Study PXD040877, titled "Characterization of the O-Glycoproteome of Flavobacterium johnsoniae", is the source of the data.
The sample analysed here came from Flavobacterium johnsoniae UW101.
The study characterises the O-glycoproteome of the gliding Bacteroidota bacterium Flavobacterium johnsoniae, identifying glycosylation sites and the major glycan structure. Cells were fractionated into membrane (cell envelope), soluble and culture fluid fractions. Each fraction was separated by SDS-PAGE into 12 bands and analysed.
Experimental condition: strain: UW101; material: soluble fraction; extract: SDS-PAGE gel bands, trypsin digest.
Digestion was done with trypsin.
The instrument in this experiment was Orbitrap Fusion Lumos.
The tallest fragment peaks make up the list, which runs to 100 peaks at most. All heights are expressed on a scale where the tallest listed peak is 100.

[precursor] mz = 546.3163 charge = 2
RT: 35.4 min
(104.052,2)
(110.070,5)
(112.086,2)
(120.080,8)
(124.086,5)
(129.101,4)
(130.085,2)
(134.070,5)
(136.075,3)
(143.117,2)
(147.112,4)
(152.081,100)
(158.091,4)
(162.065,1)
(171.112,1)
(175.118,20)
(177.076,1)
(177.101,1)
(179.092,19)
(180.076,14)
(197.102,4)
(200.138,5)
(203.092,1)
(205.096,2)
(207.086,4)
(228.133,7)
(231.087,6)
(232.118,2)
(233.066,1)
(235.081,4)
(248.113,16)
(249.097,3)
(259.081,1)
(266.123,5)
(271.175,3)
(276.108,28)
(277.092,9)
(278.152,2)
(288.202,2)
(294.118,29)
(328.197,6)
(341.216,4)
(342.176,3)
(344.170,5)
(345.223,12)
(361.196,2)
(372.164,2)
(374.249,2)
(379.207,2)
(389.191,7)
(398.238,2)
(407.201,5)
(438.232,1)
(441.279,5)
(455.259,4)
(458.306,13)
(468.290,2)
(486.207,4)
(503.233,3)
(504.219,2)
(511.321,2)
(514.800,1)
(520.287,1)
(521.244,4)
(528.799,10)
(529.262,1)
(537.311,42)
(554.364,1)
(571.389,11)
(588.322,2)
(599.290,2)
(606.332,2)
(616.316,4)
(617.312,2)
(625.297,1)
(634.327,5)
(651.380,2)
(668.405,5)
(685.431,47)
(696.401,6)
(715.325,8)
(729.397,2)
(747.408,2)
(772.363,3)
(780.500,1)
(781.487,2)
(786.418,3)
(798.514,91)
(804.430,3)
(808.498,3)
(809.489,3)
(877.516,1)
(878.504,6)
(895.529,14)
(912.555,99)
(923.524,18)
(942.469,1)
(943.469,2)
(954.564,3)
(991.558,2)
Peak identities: y1 +R (175.118) | y2 +L (288.202) | y3 +G (345.223) | y4 +L (458.306) | y5 +L (571.389) | y6 +N (685.431) | y7 +I (798.514) | y8 +N (912.555) | b1 +[Acetyl]-H (180.076) | b2 +N (294.118) | b3 +I (407.201) | b4 +N (521.244) | b5 +L (634.327) | b6 +L (747.408) | b7 +G (804.430) | y1-NH3 (158.091) | y2-NH3 (271.175) | y3-NH3 (328.197) | y4-NH3 (441.279) | y5-NH3 (554.364) | y6-NH3 (668.405) | y7-NH3 (781.487) | y8-NH3 (895.529) | b2-H2O (276.108) | b2-NH3 (277.092) | b3-H2O (389.191) | b4-H2O (503.233) | b4-NH3 (504.219) | b5-H2O (616.316) | b6-H2O (729.397) | b7-H2O (786.418) | a1 (152.081) | a2 (266.123) | a3 (379.207) | a5 (606.332) | p-H2O++ (537.311) | LG-CO internal (143.117) | LG internal (171.112) | NI-CO internal (200.138) | NI internal (228.133) | INL internal (341.216) | NIN internal (342.176) | NLLG internal (398.238) | NINL internal (455.259) | immonium H (110.070) | immonium R-NH3 (112.086)
Proposed peptide: [Acetyl]-HNINLLGLR
Certainty: 90%
Competing matches: -
Elemental formula: C48H82N16O13; Precursor mass error: -6.1 ppm; Explained intensity: 76%; Bond coverage: 8 of 8; Precursor neutral mass: 1090.618 Da; Order not fixed by the main ion series: none